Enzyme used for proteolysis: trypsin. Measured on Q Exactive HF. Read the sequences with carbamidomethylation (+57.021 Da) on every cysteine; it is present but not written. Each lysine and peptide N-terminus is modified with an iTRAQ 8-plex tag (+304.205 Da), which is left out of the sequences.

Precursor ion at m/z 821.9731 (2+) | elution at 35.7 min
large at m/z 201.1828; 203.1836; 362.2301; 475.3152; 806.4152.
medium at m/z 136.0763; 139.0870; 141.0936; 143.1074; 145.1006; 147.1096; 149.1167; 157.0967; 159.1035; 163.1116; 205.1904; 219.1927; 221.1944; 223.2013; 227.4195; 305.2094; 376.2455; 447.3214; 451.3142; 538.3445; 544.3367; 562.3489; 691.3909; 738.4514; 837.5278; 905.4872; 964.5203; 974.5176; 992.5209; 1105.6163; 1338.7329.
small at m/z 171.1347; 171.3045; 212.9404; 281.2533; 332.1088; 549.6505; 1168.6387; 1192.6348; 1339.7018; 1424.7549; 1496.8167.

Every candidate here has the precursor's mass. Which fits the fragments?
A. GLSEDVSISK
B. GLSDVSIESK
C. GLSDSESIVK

A
b and y ions matched: 13 for A, 8 for B and 6 for C.

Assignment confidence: confident
Fragment assignments:
451.3142,y1
538.3445,y2
837.5278,y5
1168.6387,y8
362.2301,b1
475.3152,b2
562.3489,b3
691.3909,b4
806.4152,b5
905.4872,b6
992.5209,b7
1105.6163,b8
1192.6348,b9
544.3367,b3-H2O
974.5176,b7-H2O
447.3214,a2
964.5203,a7
332.1088,int(SED)
305.2094,cleaved tag